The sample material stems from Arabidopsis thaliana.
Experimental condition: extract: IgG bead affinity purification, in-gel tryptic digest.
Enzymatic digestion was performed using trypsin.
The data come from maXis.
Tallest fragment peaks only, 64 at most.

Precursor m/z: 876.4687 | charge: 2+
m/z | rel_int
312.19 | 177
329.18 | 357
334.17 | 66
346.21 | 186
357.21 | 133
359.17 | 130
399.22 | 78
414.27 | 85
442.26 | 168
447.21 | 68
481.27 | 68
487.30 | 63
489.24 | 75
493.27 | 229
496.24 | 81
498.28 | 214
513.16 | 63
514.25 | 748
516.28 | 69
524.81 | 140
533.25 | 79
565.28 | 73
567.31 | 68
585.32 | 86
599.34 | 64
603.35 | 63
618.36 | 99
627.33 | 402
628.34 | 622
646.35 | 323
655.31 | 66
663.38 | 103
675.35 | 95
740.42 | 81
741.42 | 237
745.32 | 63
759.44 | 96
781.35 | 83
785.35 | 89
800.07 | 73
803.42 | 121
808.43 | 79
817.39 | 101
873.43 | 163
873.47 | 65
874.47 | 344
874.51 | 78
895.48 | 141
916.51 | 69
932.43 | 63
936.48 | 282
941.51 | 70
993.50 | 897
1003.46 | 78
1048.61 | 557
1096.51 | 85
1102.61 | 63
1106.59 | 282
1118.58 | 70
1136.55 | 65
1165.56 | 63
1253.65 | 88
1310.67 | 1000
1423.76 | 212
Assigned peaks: 346.21: y3 +AQK; 493.27: y4 +F; 663.38: y6 +GL; 936.48: y9 +GSE; 993.50: y10 +G; 1106.59: y11 +L; 1253.65: y12 +F; 627.33: y12++; 1310.67: y13 +G; 1423.76: y14 +L; 329.18: b3 +NTL; 442.26: b4 +L; 646.35: b6 +GF; 759.44: b7 +L; 873.47: b9 +GG; 481.27: b5-H2O; 628.34: b6-H2O; 741.42: b7-H2O; 414.27: a4; 618.36: a6
Rank 1: NTLLGFLGGSEGLFAQK
Probability correct: 98%
PTMs: none
Precursor error: -1.4 ppm
Backbone bonds with an ion: 10 of 16
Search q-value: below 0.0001
Residues the ladder does not order: N1-L3, S10-E11, G12-L13, A15-K17